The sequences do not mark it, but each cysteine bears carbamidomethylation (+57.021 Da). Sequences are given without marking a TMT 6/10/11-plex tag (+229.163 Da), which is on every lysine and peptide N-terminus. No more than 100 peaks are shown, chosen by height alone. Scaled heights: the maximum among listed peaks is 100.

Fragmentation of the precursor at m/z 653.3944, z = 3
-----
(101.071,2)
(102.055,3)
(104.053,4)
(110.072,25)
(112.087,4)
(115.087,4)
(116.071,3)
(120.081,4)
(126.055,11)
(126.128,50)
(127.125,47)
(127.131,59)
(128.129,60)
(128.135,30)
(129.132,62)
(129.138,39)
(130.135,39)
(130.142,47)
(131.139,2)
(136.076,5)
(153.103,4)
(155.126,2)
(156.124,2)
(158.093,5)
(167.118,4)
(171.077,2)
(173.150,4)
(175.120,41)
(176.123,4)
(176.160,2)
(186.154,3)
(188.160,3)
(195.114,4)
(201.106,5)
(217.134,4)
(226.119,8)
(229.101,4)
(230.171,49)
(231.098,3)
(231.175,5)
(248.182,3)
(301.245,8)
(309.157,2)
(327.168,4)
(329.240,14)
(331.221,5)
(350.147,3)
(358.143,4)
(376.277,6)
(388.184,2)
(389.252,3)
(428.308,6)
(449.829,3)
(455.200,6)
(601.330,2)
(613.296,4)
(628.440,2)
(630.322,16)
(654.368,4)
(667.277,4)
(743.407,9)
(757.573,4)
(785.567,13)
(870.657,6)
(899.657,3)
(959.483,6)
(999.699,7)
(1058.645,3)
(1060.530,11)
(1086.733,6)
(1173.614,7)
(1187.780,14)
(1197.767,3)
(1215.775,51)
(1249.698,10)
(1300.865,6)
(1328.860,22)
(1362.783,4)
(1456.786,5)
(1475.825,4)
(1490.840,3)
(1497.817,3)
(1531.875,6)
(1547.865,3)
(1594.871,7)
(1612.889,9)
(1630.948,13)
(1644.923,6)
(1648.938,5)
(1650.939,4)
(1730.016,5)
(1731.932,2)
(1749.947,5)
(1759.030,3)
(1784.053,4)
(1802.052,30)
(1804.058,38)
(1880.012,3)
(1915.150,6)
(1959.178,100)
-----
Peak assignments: y1 +R = 175.120 | y5 = 630.322 | y6 +I = 743.407 | y8 +SE = 959.483 | y9 +T = 1060.530 | y10 +I = 1173.614 | b1 +V = 329.240 | b2 +V = 428.308 | b3 +K = 785.567 | b4²⁺ +I = 449.829 | b5 +T = 999.699 | b6 +S = 1086.733 | b7 +E = 1215.775 | b8 +I = 1328.860 | b12 = 1784.053 | y1-NH3 = 158.093 | y3-NH3 = 388.184 | y5-NH3 = 613.296 | b7-H2O = 1197.767 | a1 = 301.245 | a3 = 757.573 | a7 = 1187.780 | a8 = 1300.865 | internal-PQT-H2O = 309.157 | internal-PQT = 327.168 | imm. Q = 101.071 | imm. E = 102.055 | imm. R-NH3 = 112.087 | tag ion = 230.171 | tag reporter = 126.128 | tag reporter = 127.125 | tag reporter = 127.131 | tag reporter = 128.129 | tag reporter = 128.135 | tag reporter = 129.132 | tag reporter = 129.138 | tag reporter = 130.135 | tag reporter = 130.142 | tag reporter = 131.139 | y1+i = 176.123 | tag ion+i = 231.175
Peptide matches:
1) VVKITSEIPQTER, probability 0.99
Precursor mass error: -0.0 ppm; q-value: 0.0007; Neutral mass: 1957.161 Da

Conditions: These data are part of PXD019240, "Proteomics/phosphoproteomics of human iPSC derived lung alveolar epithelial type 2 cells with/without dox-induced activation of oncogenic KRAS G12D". In terms of species, the sample is from Homo sapiens. Experimental condition: strain: iPSC line with NKX2-1 GFP and SFTPC tdTomato reporters; material: iPSC-derived alveolar epithelial type 2 cells; genotype: doxycycline-inducible KRAS G12D in AAVS1; extract: whole proteome; tmt mix: doxycycline vs vehicle. For digestion, trypsin was used. Data acquired on Q Exactive HF-X. Where isotope peaks gave a fragment's charge, it was converted to its singly charged m/z.